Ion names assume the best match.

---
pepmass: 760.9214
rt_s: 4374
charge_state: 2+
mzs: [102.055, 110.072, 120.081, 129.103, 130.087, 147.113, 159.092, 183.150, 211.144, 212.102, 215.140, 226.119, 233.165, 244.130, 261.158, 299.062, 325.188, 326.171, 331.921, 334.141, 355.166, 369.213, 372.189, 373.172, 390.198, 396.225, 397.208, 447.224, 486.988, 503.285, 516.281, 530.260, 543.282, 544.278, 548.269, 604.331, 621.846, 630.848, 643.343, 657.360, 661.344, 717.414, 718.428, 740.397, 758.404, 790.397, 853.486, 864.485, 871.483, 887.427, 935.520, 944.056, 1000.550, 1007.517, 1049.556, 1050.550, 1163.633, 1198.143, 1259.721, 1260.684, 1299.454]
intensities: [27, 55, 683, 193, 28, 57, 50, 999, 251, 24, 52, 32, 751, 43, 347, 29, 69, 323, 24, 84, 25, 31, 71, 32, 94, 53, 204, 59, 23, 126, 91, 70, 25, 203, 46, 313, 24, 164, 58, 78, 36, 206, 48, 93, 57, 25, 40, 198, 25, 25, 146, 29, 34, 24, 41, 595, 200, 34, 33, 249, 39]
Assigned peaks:
102.055  Imm-E
120.081  Imm-F
129.103  y_1-H2O
130.087  y_1-NH3
147.113  y_1
183.150  int IP-CO
211.144  int IP
215.140  int IT
233.165  a_2
244.130  y_2-NH3
261.158  b_2
326.171  int PIN[Deamidated]
334.141  int N[Deamidated]AF
372.189  y_3-H2O
373.172  y_3-NH3
390.198  y_3
397.208  int PIN[Deamidated]A
447.224  int IN[Deamidated]AF
503.285  y_4
544.278  int PIN[Deamidated]AF
604.331  y_5
621.846  y_11-H2O++
630.848  y_11++
657.360  b_6
717.414  y_6
864.485  y_7
935.520  y_8
1000.550  b_9-H2O
1050.550  y_9
1163.633  y_10
1260.684  b_11
Best hit: FIPIN[Deamidated]AFITLENK (confidence 99%)
Calculated mass: 1519.8286 Da; Precursor mass error: -0.3 ppm; Explained intensity: 85%; Bonds covered: 11 of 12; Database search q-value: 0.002; Protein match: Merozoite surface protein MSA180 (PF3D7_1014100, Q8IJQ4); Residues: 1417-1429; Observed mass: 1519.828 Da; Order taken from the database: F1-I2

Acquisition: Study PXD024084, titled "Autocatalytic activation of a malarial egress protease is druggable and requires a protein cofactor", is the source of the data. Taxonomy: Plasmodium falciparum 3D7. Recorded for this sample: material: schizonts (in human erythrocytes); extract: anti-HA immunoprecipitate, SDS-PAGE gel band; fraction: gel band I. The enzyme used for digestion was trypsin. Tandem mass spectra were obtained on Orbitrap Fusion Lumos by means of HCD fragmentation.